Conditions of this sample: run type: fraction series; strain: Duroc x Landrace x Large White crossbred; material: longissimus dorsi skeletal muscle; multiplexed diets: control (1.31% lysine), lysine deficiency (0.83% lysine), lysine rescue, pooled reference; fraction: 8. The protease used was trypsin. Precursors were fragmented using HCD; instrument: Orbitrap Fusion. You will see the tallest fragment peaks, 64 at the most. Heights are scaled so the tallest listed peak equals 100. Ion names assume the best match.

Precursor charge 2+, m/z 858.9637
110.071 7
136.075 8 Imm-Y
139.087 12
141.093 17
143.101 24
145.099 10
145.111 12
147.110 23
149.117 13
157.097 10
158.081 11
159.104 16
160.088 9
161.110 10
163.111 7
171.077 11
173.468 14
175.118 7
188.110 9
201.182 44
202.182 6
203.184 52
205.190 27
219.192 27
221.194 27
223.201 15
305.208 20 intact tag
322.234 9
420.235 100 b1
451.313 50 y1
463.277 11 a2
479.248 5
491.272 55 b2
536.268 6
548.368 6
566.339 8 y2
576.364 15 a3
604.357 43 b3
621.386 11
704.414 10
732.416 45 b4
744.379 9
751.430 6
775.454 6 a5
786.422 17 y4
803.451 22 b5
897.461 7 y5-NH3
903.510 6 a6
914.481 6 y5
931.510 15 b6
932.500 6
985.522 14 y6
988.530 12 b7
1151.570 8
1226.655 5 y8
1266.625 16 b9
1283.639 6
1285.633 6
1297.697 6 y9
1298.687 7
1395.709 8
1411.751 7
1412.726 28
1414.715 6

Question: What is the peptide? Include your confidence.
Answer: (+304.21)-DALQAQGYDK(+304.21)
Confidence: 0.99

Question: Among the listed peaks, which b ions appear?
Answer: b1, b2, b3, b4, b5, b6, b7 and b9.

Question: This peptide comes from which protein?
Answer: Complement factor B (BF, A5PF00), residues 663 to 672 (not unique: other genes encoding it, 5).

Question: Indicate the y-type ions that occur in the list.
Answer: y1, y2, y4, y5, y6, y8 and y9.

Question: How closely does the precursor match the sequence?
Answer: By calculation the m/z is 858.9725, which means an error of -10.2 ppm.